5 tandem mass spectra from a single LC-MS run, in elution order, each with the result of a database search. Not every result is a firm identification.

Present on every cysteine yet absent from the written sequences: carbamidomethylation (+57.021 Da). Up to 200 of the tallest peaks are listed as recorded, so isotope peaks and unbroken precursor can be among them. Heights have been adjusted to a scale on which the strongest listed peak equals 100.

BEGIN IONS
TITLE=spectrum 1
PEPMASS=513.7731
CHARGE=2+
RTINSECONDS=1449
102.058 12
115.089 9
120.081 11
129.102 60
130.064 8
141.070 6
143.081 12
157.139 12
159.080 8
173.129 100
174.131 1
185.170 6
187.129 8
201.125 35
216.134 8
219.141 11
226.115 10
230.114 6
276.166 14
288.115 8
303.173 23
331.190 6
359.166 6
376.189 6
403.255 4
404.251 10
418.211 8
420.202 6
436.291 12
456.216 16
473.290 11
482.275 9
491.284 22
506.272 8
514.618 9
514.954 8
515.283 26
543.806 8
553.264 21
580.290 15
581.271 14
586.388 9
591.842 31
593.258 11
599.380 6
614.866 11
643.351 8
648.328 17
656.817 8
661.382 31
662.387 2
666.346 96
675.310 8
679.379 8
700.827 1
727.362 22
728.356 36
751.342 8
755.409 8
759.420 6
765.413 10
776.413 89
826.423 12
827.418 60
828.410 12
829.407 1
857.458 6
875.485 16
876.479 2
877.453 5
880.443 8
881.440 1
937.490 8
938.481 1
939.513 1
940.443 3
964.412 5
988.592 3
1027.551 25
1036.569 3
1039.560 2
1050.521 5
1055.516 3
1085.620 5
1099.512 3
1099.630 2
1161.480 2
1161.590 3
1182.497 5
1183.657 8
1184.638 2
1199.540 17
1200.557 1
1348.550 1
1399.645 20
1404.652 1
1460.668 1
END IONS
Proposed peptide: unassigned
Several fragments fit a peptide of similar m/z: DDKPPLVDGLSKEK [z=3] - y3 404.25, y4 491.28, b5 553.26, b6 666.35, b7 765.41, y7 776.41, y8 875.49, b8 880.44, y10 1085.62

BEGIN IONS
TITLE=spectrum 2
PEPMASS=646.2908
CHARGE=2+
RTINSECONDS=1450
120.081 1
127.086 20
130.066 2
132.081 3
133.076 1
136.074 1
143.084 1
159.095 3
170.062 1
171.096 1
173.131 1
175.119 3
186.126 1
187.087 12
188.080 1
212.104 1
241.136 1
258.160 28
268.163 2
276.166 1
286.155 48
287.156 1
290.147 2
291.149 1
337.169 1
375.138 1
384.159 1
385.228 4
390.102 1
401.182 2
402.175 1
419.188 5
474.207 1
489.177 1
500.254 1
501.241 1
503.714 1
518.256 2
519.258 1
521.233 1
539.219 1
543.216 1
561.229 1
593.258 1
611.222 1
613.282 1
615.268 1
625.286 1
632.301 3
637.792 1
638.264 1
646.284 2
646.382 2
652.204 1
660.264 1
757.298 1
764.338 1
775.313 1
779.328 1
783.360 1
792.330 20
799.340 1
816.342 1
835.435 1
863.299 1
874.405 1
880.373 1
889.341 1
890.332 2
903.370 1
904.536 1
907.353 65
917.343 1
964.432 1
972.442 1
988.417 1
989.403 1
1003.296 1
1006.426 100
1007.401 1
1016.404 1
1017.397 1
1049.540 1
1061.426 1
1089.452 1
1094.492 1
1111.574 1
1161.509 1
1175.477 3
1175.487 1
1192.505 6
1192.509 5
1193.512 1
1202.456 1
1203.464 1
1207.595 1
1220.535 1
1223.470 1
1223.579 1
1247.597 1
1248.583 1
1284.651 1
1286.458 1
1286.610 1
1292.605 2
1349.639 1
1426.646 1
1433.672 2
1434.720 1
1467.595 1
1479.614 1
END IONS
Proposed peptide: none found

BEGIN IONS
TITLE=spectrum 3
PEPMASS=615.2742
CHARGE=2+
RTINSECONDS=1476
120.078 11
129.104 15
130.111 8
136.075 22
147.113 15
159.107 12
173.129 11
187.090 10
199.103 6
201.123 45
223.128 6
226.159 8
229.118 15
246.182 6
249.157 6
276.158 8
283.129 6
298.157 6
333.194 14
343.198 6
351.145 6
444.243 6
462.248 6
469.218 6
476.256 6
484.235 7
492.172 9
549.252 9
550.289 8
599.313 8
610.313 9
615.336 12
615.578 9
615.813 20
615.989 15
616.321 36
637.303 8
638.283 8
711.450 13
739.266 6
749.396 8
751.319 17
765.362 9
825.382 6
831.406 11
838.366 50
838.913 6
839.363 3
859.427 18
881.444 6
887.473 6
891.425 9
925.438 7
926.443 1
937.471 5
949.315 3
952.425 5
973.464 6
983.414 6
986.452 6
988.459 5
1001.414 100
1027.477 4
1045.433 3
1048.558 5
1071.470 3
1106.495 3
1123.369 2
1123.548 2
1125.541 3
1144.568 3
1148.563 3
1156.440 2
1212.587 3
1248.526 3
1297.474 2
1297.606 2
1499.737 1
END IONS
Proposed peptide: DIYSSDSEWK (0.65)
Fragment ions:
147.11	y1
333.19	y2
751.32	y6
838.37	y7
1001.41	y8
229.12	b2
983.41	y8-H2O
549.25	y9-NH3^2+
201.12	a2
136.08	immonium Y
839.36	y7 isotope

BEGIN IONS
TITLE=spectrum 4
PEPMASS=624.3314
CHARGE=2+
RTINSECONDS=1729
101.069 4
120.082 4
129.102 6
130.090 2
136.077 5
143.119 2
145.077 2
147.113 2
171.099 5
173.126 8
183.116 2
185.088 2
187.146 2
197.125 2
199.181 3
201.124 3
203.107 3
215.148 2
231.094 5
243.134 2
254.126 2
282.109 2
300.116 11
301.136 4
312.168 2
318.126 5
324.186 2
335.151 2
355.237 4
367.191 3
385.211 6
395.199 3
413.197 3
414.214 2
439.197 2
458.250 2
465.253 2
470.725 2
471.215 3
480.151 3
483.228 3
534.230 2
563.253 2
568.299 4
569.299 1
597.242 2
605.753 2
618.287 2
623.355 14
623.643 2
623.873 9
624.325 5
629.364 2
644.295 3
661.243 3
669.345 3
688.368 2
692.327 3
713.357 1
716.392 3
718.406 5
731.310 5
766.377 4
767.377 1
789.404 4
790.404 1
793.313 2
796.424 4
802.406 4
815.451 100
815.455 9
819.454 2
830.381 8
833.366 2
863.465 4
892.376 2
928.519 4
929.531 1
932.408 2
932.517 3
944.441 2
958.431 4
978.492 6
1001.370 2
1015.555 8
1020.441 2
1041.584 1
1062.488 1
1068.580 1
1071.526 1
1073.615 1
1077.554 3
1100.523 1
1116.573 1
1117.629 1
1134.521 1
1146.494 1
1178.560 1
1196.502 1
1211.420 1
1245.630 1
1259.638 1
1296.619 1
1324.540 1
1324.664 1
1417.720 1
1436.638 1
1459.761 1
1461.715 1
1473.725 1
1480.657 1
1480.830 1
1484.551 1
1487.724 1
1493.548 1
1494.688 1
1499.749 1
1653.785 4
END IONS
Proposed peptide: AVVDFSSPNIAK (0.85)
Fragment ions:
147.11	y1
629.36	y6
716.39	y7
863.47	y8
978.49	y9
1077.55	y10
385.21	b4
129.10	y1-H2O
201.12	y2-NH3
143.12	a2
120.08	immonium F

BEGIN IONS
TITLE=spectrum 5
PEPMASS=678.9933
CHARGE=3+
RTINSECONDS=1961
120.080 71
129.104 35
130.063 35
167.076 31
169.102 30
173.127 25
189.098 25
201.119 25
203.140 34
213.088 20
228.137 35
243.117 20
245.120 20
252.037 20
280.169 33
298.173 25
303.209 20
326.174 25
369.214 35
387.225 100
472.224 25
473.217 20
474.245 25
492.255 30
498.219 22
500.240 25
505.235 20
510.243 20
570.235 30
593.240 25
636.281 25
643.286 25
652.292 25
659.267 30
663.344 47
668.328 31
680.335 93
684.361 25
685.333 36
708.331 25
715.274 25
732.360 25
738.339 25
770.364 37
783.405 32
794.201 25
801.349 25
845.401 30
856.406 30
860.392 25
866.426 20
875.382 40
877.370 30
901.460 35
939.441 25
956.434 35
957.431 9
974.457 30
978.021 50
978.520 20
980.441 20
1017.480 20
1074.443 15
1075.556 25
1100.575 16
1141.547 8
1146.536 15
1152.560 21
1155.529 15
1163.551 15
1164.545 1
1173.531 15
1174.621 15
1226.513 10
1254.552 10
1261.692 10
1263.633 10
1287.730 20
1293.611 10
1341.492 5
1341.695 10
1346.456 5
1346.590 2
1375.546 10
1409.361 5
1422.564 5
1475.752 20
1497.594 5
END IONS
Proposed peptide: no reliable match

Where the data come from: Organism: Cucumis melo var. momordica. Phloem sap EVs purified, processed by automated SP3 on carboxylate magnetic beads, trypsin digested; nanoLC C18 60 min gradient on TripleTOF 6600plus, data-dependent acquisition. The sample: material: phloem sap extracellular vesicles. Protease used: trypsin. Acquisition was done on TripleTOF 5600.